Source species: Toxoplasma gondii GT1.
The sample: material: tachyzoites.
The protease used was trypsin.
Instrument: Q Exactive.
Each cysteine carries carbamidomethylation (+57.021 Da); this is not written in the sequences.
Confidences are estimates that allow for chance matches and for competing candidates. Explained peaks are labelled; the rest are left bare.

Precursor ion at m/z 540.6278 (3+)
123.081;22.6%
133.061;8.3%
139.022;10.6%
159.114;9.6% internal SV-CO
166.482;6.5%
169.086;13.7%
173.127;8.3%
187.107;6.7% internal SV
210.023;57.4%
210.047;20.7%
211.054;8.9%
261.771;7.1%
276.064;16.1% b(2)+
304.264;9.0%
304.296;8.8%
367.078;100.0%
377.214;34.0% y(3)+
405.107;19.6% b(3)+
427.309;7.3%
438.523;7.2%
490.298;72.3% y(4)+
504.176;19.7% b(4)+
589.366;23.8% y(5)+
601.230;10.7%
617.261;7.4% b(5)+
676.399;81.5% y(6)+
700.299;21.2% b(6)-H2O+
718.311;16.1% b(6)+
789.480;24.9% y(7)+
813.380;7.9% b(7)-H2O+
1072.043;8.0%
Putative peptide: DCEVLTLLSVLTTR
Match probability: 99%
Also possible: -
Cleavages seen: 10 of 13 | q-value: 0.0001 | Source protein: Putative exportin 1 (TGGT1_249530, S7V0R9) | Location: 849-862 | Protein's organism: Toxoplasma gondii